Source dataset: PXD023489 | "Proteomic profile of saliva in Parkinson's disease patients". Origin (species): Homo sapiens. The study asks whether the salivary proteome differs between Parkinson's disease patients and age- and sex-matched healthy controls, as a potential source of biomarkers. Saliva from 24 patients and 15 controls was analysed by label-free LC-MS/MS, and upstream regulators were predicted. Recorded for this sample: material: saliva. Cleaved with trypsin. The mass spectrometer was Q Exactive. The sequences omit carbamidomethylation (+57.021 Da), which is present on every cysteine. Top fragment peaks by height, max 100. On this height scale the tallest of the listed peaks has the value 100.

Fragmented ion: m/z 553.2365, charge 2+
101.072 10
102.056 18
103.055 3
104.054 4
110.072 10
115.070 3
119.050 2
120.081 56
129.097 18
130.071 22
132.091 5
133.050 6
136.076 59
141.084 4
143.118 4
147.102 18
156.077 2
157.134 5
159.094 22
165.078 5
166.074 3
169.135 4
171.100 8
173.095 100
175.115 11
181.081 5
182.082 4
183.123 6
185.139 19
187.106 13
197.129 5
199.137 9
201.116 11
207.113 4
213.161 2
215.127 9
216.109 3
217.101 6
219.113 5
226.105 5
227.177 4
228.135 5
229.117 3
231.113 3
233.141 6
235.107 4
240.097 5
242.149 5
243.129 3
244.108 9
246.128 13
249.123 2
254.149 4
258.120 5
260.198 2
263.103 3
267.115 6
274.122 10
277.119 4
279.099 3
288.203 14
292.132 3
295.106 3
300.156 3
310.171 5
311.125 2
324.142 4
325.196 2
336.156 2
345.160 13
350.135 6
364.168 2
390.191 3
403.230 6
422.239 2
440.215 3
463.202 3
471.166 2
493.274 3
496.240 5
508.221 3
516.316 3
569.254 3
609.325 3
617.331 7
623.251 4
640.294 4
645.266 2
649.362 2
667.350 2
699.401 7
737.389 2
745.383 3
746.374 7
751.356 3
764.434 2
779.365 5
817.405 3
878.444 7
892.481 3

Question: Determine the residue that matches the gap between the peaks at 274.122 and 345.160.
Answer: Taking the difference yields 71.038, in agreement with alanine (A), residue mass 71.037.

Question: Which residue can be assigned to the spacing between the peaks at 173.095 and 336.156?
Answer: The gap amounts to 163.061; the matching residue is tyrosine (Y) at residue mass 163.063.

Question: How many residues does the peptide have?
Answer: The peptide is 9 residues long.

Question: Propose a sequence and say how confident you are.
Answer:
- CLAYDFYPG (probable, 95%)

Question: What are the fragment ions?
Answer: y(2) at 173.095; imm Y at 136.076; imm F at 120.081; b(3) at 345.160; a(2) at 246.128; b(2) at 274.122; internal AYD at 350.135; b(5) at 623.251; b(4) at 508.221; y(3) at 336.156

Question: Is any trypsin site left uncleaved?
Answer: Count: 0.

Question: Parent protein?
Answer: Zinc-alpha-2-glycoprotein (AZGP1, P25311), residues 225 to 233.

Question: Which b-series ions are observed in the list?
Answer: b2, b3, b4 and b5.

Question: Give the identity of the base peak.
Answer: That's y(2) at m/z 173.095, in other words the last 2 residues (PG), charge 1+.